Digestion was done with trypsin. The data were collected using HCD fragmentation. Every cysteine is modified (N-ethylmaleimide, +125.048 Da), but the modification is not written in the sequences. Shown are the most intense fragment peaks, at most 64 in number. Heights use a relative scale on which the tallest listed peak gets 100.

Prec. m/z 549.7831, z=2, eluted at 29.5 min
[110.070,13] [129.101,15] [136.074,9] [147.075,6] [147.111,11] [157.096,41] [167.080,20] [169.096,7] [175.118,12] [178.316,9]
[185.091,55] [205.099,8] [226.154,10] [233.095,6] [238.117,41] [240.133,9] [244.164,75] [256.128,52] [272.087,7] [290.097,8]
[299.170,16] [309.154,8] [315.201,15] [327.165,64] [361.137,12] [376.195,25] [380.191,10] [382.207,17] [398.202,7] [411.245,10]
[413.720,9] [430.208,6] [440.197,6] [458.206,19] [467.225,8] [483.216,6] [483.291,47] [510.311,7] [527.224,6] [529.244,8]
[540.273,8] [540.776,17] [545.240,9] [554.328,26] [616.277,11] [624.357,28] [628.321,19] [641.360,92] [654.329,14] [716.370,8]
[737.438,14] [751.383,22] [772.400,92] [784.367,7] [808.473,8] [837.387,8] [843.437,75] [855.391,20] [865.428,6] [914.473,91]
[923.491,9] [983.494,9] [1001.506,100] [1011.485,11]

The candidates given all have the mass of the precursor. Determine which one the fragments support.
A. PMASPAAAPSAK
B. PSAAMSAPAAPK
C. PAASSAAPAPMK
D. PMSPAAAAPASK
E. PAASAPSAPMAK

Answer: B
Matched b and y ions: 2 for A, 18 for B, 6 for C, 3 for D and 7 for E.

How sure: secure, 99%
Peak labels: y1-H2O = 129.101, y1 = 147.111, a2 = 157.096, b2-H2O = 167.080, int AP = 169.096, b2 = 185.091, y2-H2O = 226.154, b3-H2O = 238.117, int APA = 240.133, y2 = 244.164, b3 = 256.128, a4 = 299.170, b4-H2O = 309.154, y3 = 315.201, b4 = 327.165, a5 = 430.208, b5-H2O = 440.197, b5 = 458.206, y5 = 483.291, b6-H2O = 527.224, prec-H2O²⁺ = 540.776, b6 = 545.240, y6 = 554.328, b7 = 616.277, y7 = 641.360, y8 = 772.400, b9 = 784.367, b10-H2O = 837.387, y9 = 843.437, b10 = 855.391, y10 = 914.473, y11-H2O = 983.494, y11 = 1001.506